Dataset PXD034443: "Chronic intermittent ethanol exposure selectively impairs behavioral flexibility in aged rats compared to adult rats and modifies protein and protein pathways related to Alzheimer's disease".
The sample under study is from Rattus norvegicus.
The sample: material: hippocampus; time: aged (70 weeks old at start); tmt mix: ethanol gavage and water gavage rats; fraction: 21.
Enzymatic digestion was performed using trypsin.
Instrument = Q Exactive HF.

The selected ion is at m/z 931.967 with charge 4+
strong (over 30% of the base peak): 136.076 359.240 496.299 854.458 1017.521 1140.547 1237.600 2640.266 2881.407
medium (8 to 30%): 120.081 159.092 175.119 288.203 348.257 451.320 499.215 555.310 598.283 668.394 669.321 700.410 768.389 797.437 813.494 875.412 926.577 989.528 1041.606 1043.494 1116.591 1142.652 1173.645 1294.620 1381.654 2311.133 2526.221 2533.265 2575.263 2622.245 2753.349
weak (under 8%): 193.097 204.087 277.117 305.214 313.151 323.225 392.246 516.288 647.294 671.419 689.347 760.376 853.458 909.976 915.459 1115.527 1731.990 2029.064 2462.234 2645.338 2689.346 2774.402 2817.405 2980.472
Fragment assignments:
175.119  y1
288.203  y2
359.240  y3
496.299  y4
647.294  y5
760.376  y6
875.412  y7
1043.494  y9
1140.547  y10
1237.600  y11
1294.620  y12
1381.654  y13
392.246  b1
555.310  b2
668.394  b3
797.437  b4
854.458  b5
1017.521  b6
1116.591  b7
989.528  a6
277.117  FE internal
313.151  PSQ internal
499.215  PSQAD internal
598.283  PSQADV internal
120.081  F immonium
136.076  Y immonium
305.214  cleaved tag
ID: [+304.2071]-SYIEGYVPSQADVAVFEAISGPPPADLC[+47.9847]HALR
Certainty: probable
Alternatives: none close
Mods: a TMTpro tag on the N-terminus and trioxidation on C28
Chemical formula: C160[13C]7H255N39[15N]2O53S
Share of listed intensity explained: 59%
Bond coverage: 19 of 31
Protein's organism: Rattus norvegicus
Order taken from the database: P8-I19, P24-A25